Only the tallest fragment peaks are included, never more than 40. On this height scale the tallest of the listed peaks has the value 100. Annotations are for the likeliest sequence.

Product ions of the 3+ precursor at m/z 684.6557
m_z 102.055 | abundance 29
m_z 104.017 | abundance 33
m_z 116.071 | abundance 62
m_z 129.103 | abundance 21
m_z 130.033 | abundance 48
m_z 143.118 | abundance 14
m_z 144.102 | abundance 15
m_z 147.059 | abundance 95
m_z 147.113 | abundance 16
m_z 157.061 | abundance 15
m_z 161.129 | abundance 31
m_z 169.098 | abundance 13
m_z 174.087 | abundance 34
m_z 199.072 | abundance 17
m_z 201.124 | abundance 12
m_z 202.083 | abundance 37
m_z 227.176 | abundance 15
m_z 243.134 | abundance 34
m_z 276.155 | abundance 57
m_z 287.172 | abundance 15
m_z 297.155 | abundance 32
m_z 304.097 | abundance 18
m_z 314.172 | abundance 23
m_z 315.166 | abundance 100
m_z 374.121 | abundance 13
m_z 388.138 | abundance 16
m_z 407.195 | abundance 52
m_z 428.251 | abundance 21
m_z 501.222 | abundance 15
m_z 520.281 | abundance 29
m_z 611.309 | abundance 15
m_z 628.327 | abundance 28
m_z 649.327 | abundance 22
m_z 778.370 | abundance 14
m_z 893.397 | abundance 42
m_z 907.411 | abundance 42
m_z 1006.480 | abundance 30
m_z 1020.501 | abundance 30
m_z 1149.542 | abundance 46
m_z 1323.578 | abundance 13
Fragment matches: -
Matches: no reliable match
Precursor neutral mass: 2050.945 Da

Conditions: Organism: Bacillus subtilis subsp. subtilis str. 168. The sample: strain: 168. Proteins were subjected to digestion with trypsin. Data were collected on Q Exactive.